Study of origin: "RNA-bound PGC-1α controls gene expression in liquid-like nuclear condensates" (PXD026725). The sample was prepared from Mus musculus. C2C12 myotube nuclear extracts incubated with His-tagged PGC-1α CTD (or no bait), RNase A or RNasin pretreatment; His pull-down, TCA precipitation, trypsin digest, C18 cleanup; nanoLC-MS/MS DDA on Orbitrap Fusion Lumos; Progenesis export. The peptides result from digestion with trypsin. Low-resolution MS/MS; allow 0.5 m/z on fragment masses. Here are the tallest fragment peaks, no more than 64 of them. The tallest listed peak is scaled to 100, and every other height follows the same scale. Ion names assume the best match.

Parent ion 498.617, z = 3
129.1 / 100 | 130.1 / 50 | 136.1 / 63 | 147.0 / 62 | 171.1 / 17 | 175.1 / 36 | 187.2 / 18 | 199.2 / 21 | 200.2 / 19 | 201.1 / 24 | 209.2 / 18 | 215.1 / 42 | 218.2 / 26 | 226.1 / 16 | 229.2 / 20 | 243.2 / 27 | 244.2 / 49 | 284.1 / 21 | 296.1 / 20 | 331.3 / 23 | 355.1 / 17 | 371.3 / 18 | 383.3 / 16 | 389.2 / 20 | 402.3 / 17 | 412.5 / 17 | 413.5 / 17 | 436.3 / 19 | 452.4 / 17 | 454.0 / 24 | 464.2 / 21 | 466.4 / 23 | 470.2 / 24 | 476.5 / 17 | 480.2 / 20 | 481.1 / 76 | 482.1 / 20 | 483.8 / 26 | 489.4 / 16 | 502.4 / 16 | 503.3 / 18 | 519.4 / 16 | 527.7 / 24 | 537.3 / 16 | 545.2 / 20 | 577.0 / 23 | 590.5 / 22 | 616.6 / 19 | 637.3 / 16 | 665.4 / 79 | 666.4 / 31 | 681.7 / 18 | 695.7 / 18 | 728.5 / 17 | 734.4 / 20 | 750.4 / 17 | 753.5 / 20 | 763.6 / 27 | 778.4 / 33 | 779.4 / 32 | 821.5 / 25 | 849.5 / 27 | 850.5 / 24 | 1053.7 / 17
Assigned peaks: 129.1 = y(1)-H2O, 136.1 = imm(Y), 147.0 = y(1), 215.1 = a(2), 243.2 = b(2), 244.2 = y(2), 371.3 = b(7)^2, 470.2 = y(8)^2, 502.4 = y(4)-NH3, 519.4 = y(4), 527.7 = y(9)^2, 577.0 = y(10)^2, 590.5 = y(5), 665.4 = b(12)-H2O^2, 753.5 = y(6), 1053.7 = y(9)
Leading candidate: IEVVDGKYAFKPK
Confidence in the match: 99%
PTMs: none
Theoretical neutral mass: 1492.8290 Da
Explained intensity: 36%
Protein match: General transcription factor IIE subunit 2 (Gtf2e2, Q9D902)
Residues: 131-143
Organism: Mus musculus
Measured neutral mass: 1492.829 Da